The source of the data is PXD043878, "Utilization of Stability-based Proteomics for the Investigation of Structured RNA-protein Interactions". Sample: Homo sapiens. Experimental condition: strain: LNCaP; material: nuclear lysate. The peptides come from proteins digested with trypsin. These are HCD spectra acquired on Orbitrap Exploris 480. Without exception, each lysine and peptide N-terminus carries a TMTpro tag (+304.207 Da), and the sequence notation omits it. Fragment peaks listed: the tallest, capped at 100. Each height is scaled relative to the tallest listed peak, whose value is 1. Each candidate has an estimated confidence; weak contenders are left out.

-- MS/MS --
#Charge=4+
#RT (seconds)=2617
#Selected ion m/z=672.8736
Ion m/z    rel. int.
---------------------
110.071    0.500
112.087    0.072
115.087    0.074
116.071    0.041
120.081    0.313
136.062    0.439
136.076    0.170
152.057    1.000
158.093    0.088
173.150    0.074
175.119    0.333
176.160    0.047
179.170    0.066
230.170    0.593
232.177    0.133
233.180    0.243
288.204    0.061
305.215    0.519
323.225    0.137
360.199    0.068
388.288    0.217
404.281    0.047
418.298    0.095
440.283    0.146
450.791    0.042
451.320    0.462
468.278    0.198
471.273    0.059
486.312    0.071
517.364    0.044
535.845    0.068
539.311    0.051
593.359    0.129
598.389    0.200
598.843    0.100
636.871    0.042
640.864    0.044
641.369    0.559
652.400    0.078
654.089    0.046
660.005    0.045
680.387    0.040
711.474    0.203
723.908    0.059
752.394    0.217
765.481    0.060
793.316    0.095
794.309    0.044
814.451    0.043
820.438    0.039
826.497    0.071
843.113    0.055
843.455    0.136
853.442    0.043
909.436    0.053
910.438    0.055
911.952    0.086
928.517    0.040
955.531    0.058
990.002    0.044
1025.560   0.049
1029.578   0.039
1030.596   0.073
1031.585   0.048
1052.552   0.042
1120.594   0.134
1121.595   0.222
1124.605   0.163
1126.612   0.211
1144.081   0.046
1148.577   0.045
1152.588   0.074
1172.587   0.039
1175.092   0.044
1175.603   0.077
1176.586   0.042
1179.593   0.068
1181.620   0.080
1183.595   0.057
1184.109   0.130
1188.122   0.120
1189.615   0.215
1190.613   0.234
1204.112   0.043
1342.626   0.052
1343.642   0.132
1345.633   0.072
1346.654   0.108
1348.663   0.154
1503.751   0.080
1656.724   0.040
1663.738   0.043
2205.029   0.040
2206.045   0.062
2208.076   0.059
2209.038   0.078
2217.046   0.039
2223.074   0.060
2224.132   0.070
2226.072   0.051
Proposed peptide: YKAVDSSSMREDLFK (firm)
Formula: C101[13C]21H197N23[15N]6O35S
Error: -4.5 ppm
Explained intensity: 25%
Protein match: Transcription elongation regulator 1 (TCERG1, O14776)
Stretches of unproven order: M9-R10
Peaks accounted for:
- imm R-17, 112.087
- imm F, 120.081
- imm Y, 136.076
- tag ion, 305.215
- a1, 440.283
- b2^2, 450.791
- y1, 451.320
- b1, 468.278
- b3^2, 486.312
- b4^2, 535.845
- b5^2, 593.359
- y2, 598.389
- b6^2, 636.871
- b12^3, 660.005
- b7^2, 680.387
- y3, 711.474
- b8^2, 723.908
- y10^2, 752.394
- y4, 826.497
- y5, 955.531
- y10, 1503.751